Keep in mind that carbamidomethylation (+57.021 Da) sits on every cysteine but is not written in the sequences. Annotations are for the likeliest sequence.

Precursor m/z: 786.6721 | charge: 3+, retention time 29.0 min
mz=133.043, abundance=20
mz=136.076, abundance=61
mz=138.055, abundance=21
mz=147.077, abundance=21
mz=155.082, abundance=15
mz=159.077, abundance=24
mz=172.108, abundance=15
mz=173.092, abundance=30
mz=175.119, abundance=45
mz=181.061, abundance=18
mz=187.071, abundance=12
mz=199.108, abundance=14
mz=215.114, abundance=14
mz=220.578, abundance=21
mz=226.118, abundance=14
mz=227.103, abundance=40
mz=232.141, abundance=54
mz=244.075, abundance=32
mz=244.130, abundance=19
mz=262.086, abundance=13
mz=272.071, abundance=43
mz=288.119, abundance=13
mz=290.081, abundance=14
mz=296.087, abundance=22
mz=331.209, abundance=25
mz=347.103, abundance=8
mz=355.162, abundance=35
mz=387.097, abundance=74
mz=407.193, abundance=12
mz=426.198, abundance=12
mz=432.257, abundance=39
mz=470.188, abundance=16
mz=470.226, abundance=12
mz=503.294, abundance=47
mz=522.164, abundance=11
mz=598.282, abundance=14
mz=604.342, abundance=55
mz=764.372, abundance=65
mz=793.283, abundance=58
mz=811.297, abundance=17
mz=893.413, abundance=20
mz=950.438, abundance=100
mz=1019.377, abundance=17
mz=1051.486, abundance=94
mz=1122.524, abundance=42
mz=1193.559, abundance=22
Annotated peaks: 133.043 C(cam) immonium | 136.076 Y immonium | 155.082 int(AT-H2O) | 159.077 int(TG) | 173.092 int(AT) | 175.119 y1 | 187.071 int(GE) | 199.108 int(PE-CO) | 215.114 y2-NH3 | 227.103 int(PE) | 232.141 y2 | 244.130 int(KD) | 262.086 a2 | 272.071 b2-H2O | 288.119 int(TGE) | 290.081 b2 | 331.209 y3 | 347.103 int(GEC) | 355.162 int(PEQ) | 387.097 b3-H2O | 407.193 int(DYK) | 426.198 int(PEQA) | 432.257 y4 | 470.188 int(DPEQ) | 470.226 int(KDPE) | 503.294 y5 | 598.282 int(PEQAAT) | 604.342 y6 | 764.372 y7 | 793.283 b6-H2O | 811.297 b6 | 893.413 y8 | 950.438 y9 | 1019.377 b8-H2O | 1051.486 y10 | 1122.524 y11 | 1193.559 y12
Match: ECDYKDPEQAATGECTATVGR
Confidence in the match: confident, 99%
Runners-up: none close
PTMs: only the fixed ones
Formula: C94H148N28O39S2
Error: +1.9 ppm
Bond coverage: 14 of 20
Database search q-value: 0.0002
Protein: Thiol proteinase inhibitor (KNG1, A0A5F5PUE2)
Protein positions: 92-112
Observed mass: 2356.994 Da
Residues the ladder does not order: E1-C2, D3-D6, P7-Q9

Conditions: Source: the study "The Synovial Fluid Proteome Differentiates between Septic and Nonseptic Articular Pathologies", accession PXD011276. Origin (species): Equus caballus. Conditions of this sample: material: synovial fluid; health: osteochondrosis; extract: ProteoMiner low-abundance protein enrichment, on-bead tryptic digest. Enzyme: trypsin. Spectra from Q Exactive.